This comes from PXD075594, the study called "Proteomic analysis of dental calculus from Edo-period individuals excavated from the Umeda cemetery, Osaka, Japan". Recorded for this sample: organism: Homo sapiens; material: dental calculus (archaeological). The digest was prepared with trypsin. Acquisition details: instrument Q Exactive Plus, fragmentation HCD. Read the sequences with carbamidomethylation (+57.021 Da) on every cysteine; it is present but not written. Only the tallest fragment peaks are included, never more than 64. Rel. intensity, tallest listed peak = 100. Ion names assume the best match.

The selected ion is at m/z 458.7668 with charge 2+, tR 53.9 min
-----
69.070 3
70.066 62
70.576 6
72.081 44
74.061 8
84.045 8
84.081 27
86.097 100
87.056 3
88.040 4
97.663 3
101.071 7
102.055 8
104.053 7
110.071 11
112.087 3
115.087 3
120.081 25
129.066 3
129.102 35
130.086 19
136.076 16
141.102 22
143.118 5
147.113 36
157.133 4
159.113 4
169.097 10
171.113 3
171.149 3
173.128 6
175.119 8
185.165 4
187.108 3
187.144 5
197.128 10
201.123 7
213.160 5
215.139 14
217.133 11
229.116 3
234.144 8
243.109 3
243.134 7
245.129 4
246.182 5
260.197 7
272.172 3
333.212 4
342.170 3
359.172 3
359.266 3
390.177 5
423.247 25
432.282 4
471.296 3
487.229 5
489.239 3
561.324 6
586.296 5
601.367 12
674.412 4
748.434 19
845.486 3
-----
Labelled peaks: [(86.097, "Imm-L/I"), (70.066, "Imm-P"), (72.081, "Imm-V"), (147.113, "y1"), (129.102, "y1-H2O"), (84.081, "Imm-K-NH3"), (120.081, "Imm-F"), (423.247, "y7++"), (141.102, "a2"), (130.086, "y1-NH3"), (748.434, "y6"), (601.367, "y5"), (217.133, "int. PF-CO"), (169.097, "b2"), (84.045, "Imm-Q-NH3"), (101.071, "Imm-Q"), (260.197, "y2"), (390.177, "int. FNQ"), (586.296, "int. PFNQV"), (487.229, "int. PFNQ"), (213.160, "int. VI"), (185.165, "int. VI-CO"), (245.129, "int. PF"), (845.486, "y7"), (243.109, "int. NQ"), (359.172, "int. PFN"), (87.056, "Imm-N"), (359.266, "y3")]
Putative peptide: APFNQVIK (secure)
Matched intensity: 72%; Order not shown by the fragments: N4-Q5